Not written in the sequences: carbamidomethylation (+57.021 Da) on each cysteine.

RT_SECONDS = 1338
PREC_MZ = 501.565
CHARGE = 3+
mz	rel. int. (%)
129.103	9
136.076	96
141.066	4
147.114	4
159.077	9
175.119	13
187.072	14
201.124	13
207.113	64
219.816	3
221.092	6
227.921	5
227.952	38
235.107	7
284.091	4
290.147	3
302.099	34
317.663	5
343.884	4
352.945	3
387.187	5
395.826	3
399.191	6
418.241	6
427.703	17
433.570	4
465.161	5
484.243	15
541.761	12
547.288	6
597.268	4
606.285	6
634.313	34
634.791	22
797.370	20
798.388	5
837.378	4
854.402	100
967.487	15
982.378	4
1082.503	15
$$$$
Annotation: 175.12 y1 +R, 290.15 y2 +D, 418.24 y3 +K, 547.29 y4 +E, 634.31 y5 +S, 317.66 y5^2, 797.37 y6 +Y, 399.19 y6^2, 854.40 y7 +G, 427.70 y7^2, 967.49 y8 +I, 484.24 y8^2, 1082.50 y9 +N[Deamidated], 541.76 y9^2, 606.29 y10^2 +E, 634.79 y11^2 +G, 235.11 b2 +AY, 837.38 y7-17, 597.27 y10-18^2, 207.11 a2, 159.08 internal GE-28, 187.07 internal GE, 221.09 internal YG, 302.10 internal GEN[Deamidated], 465.16 internal YGEN[Deamidated], 136.08 immonium Y
Top hit: AYGEN[Deamidated]IGYSEKDR, 0.99
Mods: deamidation on N5
Molecular formula: C64H95N17O25
Calculated monoisotopic mass: 1501.6685 Da
Intensity explained: 83%
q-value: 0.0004
Neutral mass: 1501.673 Da
Order not fixed by the main ion series: A1-Y2

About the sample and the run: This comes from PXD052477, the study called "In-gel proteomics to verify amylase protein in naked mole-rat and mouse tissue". The study's record names Mus musculus and Heterocephalus glaber. Conditions of this sample: extract: in-gel tryptic digest. The digesting enzyme was trypsin. Precursors were fragmented using HCD; instrument: Orbitrap Exploris 480.